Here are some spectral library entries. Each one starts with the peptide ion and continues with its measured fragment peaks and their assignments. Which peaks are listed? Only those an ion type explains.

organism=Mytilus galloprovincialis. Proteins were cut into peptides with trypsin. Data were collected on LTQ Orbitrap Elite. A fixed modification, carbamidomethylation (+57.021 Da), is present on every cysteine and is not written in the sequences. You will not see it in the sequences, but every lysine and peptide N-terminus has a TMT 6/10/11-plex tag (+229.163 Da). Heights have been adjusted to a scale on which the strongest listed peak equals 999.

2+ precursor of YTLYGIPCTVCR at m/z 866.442
136.076 = 68 Imm-Y; 175.119 = 136 y(1)+; 230.096 = 68 int PC-CO; 230.170 = 758 whole tag; 258.091 = 168 int PC;
318.123 = 147 y(2)-NH3+; 341.127 = 88 int PCT-H2O; 359.138 = 247 int PCT; 365.238 = 263 a(1)+; 393.233 = 329 b(1)+;
458.206 = 101 int PCTV; 466.286 = 100 a(2)+; 494.281 = 397 b(2)+; 579.369 = 87 a(3)+; 607.365 = 315 b(3)+;
742.435 = 105 a(4)+; 770.428 = 208 b(4)+; 775.322 = 333 y(6)-NH3+; 792.349 = 520 y(6)+; 827.450 = 999 b(5)+;
912.539 = 215 a(6)+; 940.536 = 385 b(6)+; 962.455 = 331 y(8)+; 1125.516 = 301 y(9)+; 1238.601 = 318 y(10)+;
1339.652 = 452 y(11)+
Assignment confidence: firm, 99%

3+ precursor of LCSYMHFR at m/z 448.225
104.053 = 124 Imm-M; 110.071 = 680 Imm-H; 120.081 = 134 Imm-F; 133.043 = 119 Imm-C(cam); 136.076 = 999 Imm-Y;
158.092 = 95 y(1)-NH3+; 175.119 = 334 y(1)+; 230.170 = 328 whole tag; 257.140 = 85 int HF-CO; 269.107 = 180 int MH;
285.135 = 113 int HF; 305.161 = 107 y(2)-NH3+; 315.260 = 205 a(1)+; 322.188 = 394 y(2)+; 343.255 = 430 b(1)+;
442.219 = 185 precursor-H2O+++; 459.247 = 559 y(3)+; 475.291 = 141 a(2)+; 503.285 = 526 b(2)+; 562.323 = 361 a(3)+;
572.308 = 128 b(3)-H2O+; 573.261 = 54 y(4)-NH3+; 590.322 = 460 b(3)+; 725.389 = 273 a(4)+; 753.381 = 97 b(4)+;
840.380 = 129 y(6)+; 1000.406 = 50 y(7)+
Assignment confidence: firm, 99%

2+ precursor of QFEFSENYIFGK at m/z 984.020
230.170 = 999 whole tag; 330.234 = 306 a(1)+; 358.229 = 376 b(1)+; 376.277 = 154 y(1)+; 433.298 = 328 y(2)+;
580.366 = 641 y(3)+; 634.340 = 546 b(3)+; 781.405 = 266 b(4)+; 997.477 = 523 b(6)+; 1111.521 = 937 b(7)+;
1246.590 = 253 a(8)+; 1274.586 = 333 b(8)+
Assignment confidence: firm, 99%

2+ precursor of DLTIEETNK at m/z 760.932
230.170 = 999 whole tag; 345.197 = 502 b(1)+; 376.275 = 212 y(1)+; 430.287 = 163 a(2)+; 458.281 = 302 b(2)+;
490.318 = 157 y(2)+; 531.335 = 133 a(3)+; 541.316 = 81 b(3)-H2O+; 559.327 = 403 b(3)+; 591.367 = 185 y(3)+;
644.420 = 108 a(4)+; 672.411 = 245 b(4)+; 720.408 = 198 y(4)+; 801.457 = 503 b(5)+; 849.450 = 495 y(5)+;
930.497 = 302 b(6)+; 962.528 = 247 y(6)+; 1013.526 = 80 b(7)-H2O+; 1063.581 = 262 y(7)+; 1145.587 = 148 b(8)+;
1176.657 = 102 y(8)+
Assignment confidence: firm, 99%